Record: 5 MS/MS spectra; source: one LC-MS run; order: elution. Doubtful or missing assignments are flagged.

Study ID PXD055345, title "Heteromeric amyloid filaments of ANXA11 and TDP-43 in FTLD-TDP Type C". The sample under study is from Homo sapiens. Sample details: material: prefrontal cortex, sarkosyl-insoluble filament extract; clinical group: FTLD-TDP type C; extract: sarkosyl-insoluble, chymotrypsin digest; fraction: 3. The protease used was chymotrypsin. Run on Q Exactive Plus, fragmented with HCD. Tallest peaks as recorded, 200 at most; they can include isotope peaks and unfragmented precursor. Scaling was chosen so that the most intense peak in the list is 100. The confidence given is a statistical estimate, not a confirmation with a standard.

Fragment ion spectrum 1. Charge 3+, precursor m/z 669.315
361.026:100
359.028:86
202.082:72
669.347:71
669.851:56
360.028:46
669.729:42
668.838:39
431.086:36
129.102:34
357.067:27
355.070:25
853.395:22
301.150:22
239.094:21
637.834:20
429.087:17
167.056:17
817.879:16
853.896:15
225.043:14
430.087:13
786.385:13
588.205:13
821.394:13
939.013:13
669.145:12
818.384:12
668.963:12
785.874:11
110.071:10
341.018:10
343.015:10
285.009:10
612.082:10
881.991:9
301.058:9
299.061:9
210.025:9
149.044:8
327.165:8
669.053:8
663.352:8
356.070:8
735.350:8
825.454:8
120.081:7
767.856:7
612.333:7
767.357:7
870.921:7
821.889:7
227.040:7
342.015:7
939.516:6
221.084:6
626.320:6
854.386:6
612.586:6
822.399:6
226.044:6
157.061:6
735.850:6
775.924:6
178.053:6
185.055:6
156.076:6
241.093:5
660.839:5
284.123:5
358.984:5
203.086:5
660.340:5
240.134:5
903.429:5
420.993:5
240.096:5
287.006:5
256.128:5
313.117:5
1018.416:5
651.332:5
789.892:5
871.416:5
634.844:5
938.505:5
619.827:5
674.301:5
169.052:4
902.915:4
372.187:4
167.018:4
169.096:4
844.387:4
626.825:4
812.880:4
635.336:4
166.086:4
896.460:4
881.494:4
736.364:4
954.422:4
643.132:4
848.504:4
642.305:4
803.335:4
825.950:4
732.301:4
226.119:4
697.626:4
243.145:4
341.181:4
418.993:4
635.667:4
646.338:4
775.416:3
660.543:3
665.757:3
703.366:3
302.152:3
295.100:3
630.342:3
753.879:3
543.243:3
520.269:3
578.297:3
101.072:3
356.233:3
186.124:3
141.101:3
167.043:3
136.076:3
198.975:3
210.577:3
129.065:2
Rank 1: SNVATSVSNKSQAKM(ox)SGM(ox)F (very strong)
Explained intensity: 20%
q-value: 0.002
Precursor neutral mass: 2004.923 Da
Fragment annotation:
101.072: immonium Q
120.081: immonium F
166.086: y1
185.055: b2-NH3
202.082: b2
203.086: b2 M+1
284.123: b3-NH3
301.150: b3
302.152: b3 M+1
313.117: y2
372.187: b4
543.243: b6-NH3
642.305: b7-NH3
674.301: y12++
732.301: y6
735.350: y14-CH4SO++
735.850: y14-CH4SO++ M+1
767.357: y14++
767.856: y14++ M+1
785.874: y15-CH4SO++
803.335: y7
817.879: y15++
818.384: y15++ M+1
821.394: y16-CH4SO++
821.889: y16-CH4SO++ M+1
844.387: y16-H2O++
853.395: y16++
853.896: y16++ M+1
902.915: y17++
1018.416: y9

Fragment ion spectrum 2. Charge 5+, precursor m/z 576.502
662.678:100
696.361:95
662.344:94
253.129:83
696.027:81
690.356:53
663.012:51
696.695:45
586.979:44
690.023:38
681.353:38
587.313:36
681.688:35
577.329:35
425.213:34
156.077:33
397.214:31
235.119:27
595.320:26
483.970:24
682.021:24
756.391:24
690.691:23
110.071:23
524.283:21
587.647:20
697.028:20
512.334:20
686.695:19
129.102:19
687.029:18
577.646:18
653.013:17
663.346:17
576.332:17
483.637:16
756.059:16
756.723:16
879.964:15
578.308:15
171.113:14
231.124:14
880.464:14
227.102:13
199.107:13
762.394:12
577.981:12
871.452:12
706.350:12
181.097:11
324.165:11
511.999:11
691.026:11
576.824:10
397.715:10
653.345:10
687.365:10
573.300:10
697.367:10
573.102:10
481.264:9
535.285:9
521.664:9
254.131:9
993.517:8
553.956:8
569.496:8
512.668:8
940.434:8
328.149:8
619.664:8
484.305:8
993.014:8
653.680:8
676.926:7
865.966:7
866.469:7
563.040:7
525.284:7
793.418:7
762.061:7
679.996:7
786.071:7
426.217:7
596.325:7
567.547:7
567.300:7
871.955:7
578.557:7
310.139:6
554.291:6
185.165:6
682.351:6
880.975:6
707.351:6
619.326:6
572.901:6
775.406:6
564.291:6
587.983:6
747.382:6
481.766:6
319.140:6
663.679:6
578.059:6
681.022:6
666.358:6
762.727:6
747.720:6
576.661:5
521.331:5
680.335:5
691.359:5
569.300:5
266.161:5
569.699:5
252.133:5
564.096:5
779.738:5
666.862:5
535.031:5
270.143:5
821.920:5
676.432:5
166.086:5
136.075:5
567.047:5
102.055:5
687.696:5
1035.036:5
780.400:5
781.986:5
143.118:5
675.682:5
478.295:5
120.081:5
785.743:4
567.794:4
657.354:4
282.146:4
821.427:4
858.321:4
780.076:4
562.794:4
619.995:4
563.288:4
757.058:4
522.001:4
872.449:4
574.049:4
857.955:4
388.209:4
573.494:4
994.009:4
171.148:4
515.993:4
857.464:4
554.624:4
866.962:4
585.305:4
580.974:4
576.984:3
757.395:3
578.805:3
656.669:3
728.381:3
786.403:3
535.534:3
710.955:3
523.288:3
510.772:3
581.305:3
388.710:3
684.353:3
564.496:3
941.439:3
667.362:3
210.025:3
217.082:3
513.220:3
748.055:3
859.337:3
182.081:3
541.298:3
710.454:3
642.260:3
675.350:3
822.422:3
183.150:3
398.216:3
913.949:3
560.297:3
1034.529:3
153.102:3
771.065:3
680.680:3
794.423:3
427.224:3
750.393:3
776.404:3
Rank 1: unassigned
Precursor neutral mass: 2877.474 Da

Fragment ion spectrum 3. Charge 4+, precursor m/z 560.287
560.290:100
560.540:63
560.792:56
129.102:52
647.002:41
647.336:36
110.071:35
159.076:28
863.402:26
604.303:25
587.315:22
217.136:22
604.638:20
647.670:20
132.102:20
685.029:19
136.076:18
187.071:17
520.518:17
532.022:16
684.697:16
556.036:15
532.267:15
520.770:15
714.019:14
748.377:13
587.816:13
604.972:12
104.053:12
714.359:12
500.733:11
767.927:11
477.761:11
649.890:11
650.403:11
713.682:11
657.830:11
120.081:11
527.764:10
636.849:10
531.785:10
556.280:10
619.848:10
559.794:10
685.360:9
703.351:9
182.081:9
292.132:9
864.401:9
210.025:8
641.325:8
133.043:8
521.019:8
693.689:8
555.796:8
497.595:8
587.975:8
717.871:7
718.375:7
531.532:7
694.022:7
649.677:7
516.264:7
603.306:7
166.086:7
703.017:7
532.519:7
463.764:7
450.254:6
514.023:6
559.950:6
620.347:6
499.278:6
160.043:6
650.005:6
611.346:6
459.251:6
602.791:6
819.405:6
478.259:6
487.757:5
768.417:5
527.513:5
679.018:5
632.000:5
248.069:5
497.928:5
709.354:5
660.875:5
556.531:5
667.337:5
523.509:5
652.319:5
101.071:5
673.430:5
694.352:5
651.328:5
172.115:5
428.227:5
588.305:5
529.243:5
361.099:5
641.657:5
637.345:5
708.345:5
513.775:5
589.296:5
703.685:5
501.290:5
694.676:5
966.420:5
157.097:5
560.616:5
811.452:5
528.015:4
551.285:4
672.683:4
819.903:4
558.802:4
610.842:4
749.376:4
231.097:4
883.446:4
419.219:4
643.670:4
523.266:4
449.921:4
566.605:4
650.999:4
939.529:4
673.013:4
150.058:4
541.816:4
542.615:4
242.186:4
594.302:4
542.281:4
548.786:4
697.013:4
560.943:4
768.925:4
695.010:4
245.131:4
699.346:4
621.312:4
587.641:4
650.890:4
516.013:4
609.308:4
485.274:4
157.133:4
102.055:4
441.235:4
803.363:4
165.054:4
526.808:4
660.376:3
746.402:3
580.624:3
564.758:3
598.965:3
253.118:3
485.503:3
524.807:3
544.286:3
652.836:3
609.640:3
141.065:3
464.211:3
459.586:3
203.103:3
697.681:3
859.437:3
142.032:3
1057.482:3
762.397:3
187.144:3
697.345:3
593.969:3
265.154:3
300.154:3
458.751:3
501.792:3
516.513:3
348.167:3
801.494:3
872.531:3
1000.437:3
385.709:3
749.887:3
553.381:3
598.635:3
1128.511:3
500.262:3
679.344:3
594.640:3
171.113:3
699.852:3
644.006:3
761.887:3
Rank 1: DALKADRAGVLAGHDNRVSC(cam)L (strong)
Explained intensity: 47%
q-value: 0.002
Precursor neutral mass: 2237.119 Da
Fragment annotation:
110.071: immonium H
132.102: y1
133.043: immonium C(cam)
159.076: a2
187.071: b2
292.132: y2
300.154: b3
385.709: b7++
459.251: b14+++
459.586: b14+++ M+1
485.503: y18++++
497.595: b15+++
497.928: b15+++ M+1
500.733: y8++
513.775: y19++++
514.023: y19++++ M+1
529.243: y9++
531.532: y20++++
531.785: y20++++ M+1
542.281: y15+++
542.615: y15+++ M+1
556.036: p-NH3++++
560.290: p++++
560.540: p++++ M+1
560.792: p++++ M+2
564.758: y10++
580.624: y16+++
587.641: b17+++
587.975: b17+++ M+1
588.305: b17+++ M+2
604.303: y17+++
604.638: y17+++ M+1
604.972: y17+++ M+2
610.842: b13-H2O++
611.346: b13-H2O++ M+1
619.848: b13++
620.347: b13++ M+1
621.312: y11++
647.002: y18+++
647.336: y18+++ M+1
647.670: y18+++ M+2
649.677: b19+++
684.697: y19+++
685.029: y19+++ M+1
685.360: y19+++ M+2
699.346: y13++
699.852: y13++ M+1
703.017: b20+++
703.351: b20+++ M+1
703.685: b20+++ M+2
748.377: y6
749.376: y6 M+1
863.402: y7
864.401: y7 M+1
1057.482: y9
1128.511: y10

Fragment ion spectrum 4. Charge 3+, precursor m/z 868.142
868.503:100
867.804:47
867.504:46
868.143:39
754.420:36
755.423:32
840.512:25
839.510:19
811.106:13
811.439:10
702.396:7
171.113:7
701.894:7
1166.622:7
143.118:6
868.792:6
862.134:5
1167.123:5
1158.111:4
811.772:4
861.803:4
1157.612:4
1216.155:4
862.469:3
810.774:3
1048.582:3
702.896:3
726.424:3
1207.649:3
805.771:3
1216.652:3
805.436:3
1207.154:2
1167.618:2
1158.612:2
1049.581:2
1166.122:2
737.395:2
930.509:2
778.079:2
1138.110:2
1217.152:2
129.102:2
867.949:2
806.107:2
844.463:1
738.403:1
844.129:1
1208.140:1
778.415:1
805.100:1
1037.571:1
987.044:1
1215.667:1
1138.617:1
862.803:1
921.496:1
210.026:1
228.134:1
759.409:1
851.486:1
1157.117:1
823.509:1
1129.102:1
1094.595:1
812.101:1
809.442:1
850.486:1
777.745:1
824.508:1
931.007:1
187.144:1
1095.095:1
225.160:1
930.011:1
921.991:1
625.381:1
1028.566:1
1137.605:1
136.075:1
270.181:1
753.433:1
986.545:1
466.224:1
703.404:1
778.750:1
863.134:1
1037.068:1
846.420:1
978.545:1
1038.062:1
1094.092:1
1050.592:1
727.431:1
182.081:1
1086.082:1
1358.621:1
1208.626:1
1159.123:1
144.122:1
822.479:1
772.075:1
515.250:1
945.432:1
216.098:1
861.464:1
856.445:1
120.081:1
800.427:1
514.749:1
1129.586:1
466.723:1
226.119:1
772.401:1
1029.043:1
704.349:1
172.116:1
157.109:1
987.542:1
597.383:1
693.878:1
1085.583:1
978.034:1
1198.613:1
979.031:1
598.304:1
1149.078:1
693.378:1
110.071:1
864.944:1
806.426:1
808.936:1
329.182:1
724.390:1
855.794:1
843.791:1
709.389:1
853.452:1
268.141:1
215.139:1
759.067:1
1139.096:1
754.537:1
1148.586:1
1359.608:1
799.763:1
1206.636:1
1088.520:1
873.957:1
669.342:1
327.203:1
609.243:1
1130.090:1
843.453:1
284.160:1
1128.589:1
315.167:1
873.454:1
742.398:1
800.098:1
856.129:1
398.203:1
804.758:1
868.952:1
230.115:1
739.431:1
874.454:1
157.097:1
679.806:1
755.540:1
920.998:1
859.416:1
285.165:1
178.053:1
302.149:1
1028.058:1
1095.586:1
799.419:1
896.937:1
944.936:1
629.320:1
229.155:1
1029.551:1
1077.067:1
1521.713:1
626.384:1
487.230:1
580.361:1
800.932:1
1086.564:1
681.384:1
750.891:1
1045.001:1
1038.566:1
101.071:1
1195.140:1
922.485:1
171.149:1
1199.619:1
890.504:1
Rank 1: not identified
Precursor neutral mass: 2601.404 Da

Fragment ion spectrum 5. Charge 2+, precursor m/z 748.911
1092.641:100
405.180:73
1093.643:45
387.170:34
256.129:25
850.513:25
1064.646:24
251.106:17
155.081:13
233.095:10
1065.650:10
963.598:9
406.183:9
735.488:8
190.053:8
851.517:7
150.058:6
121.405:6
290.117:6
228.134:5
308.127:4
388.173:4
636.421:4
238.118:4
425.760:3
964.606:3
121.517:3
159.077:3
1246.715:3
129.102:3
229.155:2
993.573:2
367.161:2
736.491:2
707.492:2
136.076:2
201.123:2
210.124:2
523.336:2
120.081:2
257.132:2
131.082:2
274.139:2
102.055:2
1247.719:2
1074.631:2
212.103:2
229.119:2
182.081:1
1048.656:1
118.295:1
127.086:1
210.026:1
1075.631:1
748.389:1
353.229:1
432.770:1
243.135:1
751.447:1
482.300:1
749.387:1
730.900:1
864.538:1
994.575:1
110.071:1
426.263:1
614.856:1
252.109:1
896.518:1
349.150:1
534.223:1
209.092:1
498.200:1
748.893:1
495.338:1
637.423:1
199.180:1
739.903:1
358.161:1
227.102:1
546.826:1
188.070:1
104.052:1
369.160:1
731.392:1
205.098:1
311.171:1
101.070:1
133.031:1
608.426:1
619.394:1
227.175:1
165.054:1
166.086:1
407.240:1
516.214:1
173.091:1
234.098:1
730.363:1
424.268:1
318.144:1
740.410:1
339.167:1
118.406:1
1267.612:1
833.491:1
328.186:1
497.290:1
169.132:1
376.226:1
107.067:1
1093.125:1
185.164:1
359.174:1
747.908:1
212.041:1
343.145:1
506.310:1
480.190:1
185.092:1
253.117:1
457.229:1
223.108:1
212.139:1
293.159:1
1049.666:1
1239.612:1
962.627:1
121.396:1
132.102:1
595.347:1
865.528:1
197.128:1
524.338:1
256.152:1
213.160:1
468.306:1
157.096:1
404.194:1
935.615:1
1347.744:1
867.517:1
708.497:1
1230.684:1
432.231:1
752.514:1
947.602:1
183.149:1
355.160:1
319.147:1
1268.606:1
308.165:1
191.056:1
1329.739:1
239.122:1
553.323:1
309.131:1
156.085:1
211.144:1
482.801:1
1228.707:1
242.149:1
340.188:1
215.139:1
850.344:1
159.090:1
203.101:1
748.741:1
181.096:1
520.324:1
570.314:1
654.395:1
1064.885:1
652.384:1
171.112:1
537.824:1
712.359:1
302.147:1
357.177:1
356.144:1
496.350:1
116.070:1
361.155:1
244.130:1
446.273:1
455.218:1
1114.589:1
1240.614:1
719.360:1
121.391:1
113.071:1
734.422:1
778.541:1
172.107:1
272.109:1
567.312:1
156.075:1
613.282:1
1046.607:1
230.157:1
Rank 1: VPRAVLVDLEPGTM (strong)
Explained intensity: 83%
Precursor neutral mass: 1495.807 Da
Fragment annotation:
102.055: immonium E
104.052: immonium M
127.086: internal PG-CO
131.082: internal GT-CO
150.058: y1
155.081: internal PG
156.085: internal PG M+1
159.077: internal GT
169.132: a2
171.112: internal AV
185.164: internal VL-CO
197.128: b2
201.123: internal DL-CO
209.092: internal EP-H2O
213.160: internal VL
215.139: internal LE-CO
227.102: internal EP
229.119: internal DL
233.095: y2-H2O
234.098: y2-H2O M+1
238.118: internal PGT-H2O
239.122: internal PGT-H2O M+1
243.135: internal LE
251.106: y2
252.109: y2 M+1
256.129: internal PGT
257.132: internal PGT M+1
290.117: y3-H2O
308.127: y3
309.131: y3 M+1
328.186: internal LVD
340.188: internal LEP
353.229: b3
358.161: internal DLE
387.170: y4-H2O
388.173: y4-H2O M+1
405.180: y4
406.183: y4 M+1
407.240: b4-NH3
424.268: b4
425.760: b8++
426.263: b8++ M+1
457.229: internal VDLE
482.300: b9++
482.801: b9++ M+1
495.338: a5
506.310: b5-NH3
516.214: y5-H2O
523.336: b5
524.338: b5 M+1
534.223: y5
537.824: b10-H2O++
546.826: b10++
595.347: b11++
608.426: a6
614.856: b12-H2O++
619.394: b6-NH3
636.421: b6
637.423: b6 M+1
707.492: a7
708.497: a7 M+1
735.488: b7
736.491: b7 M+1
739.903: p-H2O++
740.410: p-H2O++ M+1
833.491: b8-NH3
850.513: b8
851.517: b8 M+1
963.598: b9
964.606: b9 M+1
1064.646: a10
1065.650: a10 M+1
1074.631: b10-H2O
1075.631: b10-H2O M+1
1092.641: b10
1093.643: b10 M+1
1228.707: b12-H2O
1246.715: b12
1247.719: b12 M+1